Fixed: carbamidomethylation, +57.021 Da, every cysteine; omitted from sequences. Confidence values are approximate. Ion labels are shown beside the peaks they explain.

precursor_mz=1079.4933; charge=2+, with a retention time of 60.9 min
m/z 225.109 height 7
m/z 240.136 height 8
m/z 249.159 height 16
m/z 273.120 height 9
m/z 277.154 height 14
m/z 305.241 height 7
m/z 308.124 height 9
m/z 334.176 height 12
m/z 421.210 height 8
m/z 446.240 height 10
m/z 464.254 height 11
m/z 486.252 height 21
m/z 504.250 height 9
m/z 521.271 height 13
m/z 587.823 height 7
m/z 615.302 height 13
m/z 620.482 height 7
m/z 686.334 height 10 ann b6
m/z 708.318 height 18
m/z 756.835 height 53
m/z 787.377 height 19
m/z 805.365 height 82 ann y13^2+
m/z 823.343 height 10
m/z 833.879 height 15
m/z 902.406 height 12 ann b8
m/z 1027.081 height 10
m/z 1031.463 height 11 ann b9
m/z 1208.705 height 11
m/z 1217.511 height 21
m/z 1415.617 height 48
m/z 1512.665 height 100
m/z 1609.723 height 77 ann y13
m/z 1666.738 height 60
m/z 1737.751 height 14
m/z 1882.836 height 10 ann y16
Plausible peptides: {"M(+15.99)KSSVHSEEDDFVPELHR": "90%"}
Backbone bonds with an ion: 5 of 17; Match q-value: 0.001

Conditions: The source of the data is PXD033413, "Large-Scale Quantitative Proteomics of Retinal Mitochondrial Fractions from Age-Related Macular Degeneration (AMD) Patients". Derived from Homo sapiens. Sample conditions: material: retinal pigment epithelium, organelle-enriched fraction; clinical group: no AMD (Minnesota Grading System stage 1). The proteins were cleaved with trypsin. Source instrument: Orbitrap Fusion Lumos.